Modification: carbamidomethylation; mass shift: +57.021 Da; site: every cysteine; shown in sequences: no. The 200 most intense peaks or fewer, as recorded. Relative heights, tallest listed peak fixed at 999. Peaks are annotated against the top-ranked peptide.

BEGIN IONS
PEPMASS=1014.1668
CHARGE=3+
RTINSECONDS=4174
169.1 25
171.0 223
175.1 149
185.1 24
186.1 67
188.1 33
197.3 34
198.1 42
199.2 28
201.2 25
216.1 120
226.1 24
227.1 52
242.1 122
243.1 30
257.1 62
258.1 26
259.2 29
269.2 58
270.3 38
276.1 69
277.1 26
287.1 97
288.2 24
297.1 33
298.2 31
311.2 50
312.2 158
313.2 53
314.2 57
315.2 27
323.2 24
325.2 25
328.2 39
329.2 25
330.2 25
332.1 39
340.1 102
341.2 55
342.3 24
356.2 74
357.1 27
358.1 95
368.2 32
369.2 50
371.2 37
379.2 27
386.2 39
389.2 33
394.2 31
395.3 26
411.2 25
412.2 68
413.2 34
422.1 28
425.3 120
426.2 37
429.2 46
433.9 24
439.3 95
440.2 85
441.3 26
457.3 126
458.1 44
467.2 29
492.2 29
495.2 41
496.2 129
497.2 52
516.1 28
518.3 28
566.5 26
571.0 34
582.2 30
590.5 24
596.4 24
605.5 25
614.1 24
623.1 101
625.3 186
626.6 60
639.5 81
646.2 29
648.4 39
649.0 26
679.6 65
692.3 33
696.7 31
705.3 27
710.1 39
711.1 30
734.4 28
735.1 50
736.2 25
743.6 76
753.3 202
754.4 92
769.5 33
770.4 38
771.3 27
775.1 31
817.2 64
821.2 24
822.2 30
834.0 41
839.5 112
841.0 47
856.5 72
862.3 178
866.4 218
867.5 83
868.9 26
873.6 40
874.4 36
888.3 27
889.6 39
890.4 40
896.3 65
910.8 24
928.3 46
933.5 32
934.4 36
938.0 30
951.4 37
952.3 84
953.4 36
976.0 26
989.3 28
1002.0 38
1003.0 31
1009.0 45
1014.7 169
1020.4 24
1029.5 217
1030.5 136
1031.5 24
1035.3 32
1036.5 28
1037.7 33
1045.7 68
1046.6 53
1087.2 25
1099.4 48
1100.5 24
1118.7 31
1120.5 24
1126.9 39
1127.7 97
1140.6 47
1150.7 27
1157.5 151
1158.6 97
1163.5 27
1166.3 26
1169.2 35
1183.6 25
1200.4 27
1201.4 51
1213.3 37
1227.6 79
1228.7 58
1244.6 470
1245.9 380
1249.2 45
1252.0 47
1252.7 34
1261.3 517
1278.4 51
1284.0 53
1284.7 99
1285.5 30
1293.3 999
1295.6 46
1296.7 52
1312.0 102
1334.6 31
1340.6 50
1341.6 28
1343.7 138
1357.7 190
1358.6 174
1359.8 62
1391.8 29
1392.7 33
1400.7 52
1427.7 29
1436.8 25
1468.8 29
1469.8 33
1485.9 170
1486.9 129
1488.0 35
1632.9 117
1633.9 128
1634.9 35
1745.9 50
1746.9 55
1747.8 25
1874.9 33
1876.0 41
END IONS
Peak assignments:
* 175.1 = y1
* 312.2 = y2
* 425.3 = y3
* 496.2 = y4
* 625.3 = y5
* 753.3 = y6
* 866.4 = y7
* 1029.5 = y8
* 1157.5 = y9
* 1244.6 = y10
* 623.1 = y10(2+)
* 1357.7 = y11
* 1485.9 = y12
* 1632.9 = y13
* 1745.9 = y14
* 1874.9 = y15
* 938.0 = y15(2+)
* 1002.0 = y16(2+)
* 862.3 = y21(3+)
* 171.0 = b2
* 242.1 = b3
* 356.2 = b4
* 457.3 = b5
* 951.4 = b9
* 1020.4 = b10-H2O
* 426.2 = y3 13C
* 458.1 = b5 13C
* 497.2 = y4 13C
* 754.4 = y6 13C
* 867.5 = y7 13C
* 1030.5 = y8 13C
* 1158.6 = y9 13C
* 1358.6 = y11 13C
* 1486.9 = y12 13C
* 1633.9 = y13 13C
* 1746.9 = y14 13C
* 1876.0 = y15 13C
Proposed peptide: VAANTPSM(ox)YSQELFQLSQYLQEALHR
Estimated confidence: very strong
Modifications: oxidation on M8
Monoisotopic mass: 3039.4760 Da
Intensity explained: 34%
Bonds covered: 21 of 25
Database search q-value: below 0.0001
Source protein: Sarcolemmal membrane-associated protein (SLMAP, Q14BN4)
Protein's organism: Homo sapiens

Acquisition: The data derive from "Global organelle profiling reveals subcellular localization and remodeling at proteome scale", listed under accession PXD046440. The study's record names Homo sapiens and Human coronavirus OC43. The sample: strain: HEK293; material: cells. Digestion was done with trypsin. Spectra from Orbitrap Fusion Lumos, fragmentation method HCD. Fragment tolerance: 0.5 m/z.